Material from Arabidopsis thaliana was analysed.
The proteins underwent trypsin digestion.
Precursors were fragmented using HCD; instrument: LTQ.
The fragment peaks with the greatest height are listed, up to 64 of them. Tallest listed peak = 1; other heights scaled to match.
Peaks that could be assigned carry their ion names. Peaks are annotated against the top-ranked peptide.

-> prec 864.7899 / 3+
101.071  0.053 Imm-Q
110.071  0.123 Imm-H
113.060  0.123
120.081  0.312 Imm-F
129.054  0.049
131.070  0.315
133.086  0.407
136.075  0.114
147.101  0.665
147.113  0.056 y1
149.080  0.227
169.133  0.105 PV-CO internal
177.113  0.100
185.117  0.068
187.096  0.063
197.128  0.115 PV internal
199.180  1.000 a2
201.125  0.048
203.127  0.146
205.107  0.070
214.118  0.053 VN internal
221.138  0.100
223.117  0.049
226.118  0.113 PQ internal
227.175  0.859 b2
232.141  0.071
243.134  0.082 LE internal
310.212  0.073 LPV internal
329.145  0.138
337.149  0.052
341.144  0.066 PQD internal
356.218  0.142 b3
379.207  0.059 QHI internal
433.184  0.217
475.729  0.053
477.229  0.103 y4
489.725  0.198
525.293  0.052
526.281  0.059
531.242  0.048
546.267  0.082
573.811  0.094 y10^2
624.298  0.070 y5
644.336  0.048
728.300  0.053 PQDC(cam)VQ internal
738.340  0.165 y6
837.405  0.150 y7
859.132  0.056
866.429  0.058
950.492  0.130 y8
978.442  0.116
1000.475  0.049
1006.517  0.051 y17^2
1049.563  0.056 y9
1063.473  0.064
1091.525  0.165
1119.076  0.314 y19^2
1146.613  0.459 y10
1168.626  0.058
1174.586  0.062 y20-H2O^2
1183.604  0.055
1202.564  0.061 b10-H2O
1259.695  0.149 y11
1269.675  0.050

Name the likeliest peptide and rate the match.
- LLEPQDC(cam)VQHILPVIVNFSQDK (prob. 99%)